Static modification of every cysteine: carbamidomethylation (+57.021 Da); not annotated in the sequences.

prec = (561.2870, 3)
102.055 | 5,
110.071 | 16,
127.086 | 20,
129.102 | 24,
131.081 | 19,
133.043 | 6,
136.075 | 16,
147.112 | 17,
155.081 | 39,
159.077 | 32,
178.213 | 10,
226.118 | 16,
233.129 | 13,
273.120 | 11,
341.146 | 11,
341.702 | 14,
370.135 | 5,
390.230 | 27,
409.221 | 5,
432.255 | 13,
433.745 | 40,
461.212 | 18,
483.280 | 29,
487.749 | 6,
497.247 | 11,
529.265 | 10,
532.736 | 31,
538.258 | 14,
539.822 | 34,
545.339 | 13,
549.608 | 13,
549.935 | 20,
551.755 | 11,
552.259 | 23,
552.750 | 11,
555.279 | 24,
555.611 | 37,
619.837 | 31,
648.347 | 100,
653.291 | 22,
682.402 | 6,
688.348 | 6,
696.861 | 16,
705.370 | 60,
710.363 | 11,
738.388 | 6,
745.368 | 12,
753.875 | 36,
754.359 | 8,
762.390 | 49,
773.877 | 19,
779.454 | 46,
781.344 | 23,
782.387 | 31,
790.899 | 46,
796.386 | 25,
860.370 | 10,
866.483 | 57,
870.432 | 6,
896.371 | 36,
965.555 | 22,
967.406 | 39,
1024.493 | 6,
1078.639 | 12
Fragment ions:
mz,ion
102.06,imm E
110.07,imm H
129.10,y1-H2O
131.08,a2
133.04,imm C(cam)
147.11,y1
159.08,b2
273.12,b3
341.70,y5(2+)
370.14,b4-NH3
390.23,y6(2+)
432.26,y3
433.75,y7(2+)
483.28,y8(2+)
539.82,y9(2+)
545.34,y4
555.28,precursor-H2O(3+)
555.61,precursor-NH3(3+)
619.84,y10(2+)
648.35,y11(2+)
682.40,y5
696.86,y12-NH3(2+)
705.37,y12(2+)
753.88,y13-NH3(2+)
762.39,y13(2+)
779.45,y6
782.39,y14-NH3(2+)
790.90,y14(2+)
866.48,y7
965.56,y8
1078.64,y9
First choice: TGNNGCLVSPHIREK (very strong, 99%)
Molecular formula: C69H116N24O23S
Monoisotopic mass: 1680.8366 Da
Precursor error: +1.5 ppm
Explained intensity: 63%

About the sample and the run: Sample details: run type: standard; material: synthetic tryptic peptide pool. Data were collected with HCD fragmentation on Orbitrap Fusion ETD. Origin: chemical peptide synthesis.